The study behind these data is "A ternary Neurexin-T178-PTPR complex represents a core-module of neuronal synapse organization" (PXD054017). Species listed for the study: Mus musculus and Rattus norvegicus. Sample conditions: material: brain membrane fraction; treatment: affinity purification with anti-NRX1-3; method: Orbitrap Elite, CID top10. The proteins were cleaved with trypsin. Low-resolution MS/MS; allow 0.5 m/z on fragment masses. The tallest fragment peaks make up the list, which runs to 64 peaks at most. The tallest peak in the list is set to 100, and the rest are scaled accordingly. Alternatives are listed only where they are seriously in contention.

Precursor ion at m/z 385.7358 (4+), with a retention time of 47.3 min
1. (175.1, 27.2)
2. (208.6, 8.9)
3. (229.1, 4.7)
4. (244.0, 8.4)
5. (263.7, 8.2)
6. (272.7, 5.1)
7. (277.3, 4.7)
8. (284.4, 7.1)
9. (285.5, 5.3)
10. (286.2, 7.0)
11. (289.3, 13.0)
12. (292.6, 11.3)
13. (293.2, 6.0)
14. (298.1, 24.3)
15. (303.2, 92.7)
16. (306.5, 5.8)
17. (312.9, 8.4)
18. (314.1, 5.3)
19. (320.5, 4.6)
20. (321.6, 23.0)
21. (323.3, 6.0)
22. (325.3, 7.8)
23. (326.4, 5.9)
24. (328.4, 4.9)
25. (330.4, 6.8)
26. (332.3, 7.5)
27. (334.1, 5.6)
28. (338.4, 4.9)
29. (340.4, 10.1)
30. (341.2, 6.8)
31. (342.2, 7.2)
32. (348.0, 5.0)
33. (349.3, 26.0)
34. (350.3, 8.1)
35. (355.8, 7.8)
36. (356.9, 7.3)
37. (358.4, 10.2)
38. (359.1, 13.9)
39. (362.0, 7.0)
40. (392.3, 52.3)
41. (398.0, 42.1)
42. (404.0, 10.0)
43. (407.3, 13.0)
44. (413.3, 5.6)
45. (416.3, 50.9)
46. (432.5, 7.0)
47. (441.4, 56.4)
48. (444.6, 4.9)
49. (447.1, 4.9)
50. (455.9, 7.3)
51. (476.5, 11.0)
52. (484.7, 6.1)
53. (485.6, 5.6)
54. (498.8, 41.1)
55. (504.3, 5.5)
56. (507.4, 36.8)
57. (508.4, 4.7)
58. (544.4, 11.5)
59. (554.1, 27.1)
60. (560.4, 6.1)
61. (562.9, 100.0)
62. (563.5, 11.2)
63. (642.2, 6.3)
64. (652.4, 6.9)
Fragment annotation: 562.9: b10++, 303.2: y2, 441.4: b8++, 416.3: y3, 498.8: b9++, 175.1: y1, 544.4: y4, 208.6: y3++
Best match: KKIDGLLIDQIQR
Certainty: 99%
Precursor error: -0.2 ppm; Intensity explained: 40%; Precursor neutral mass: 1538.914 Da; Order not shown by the fragments: K1-I8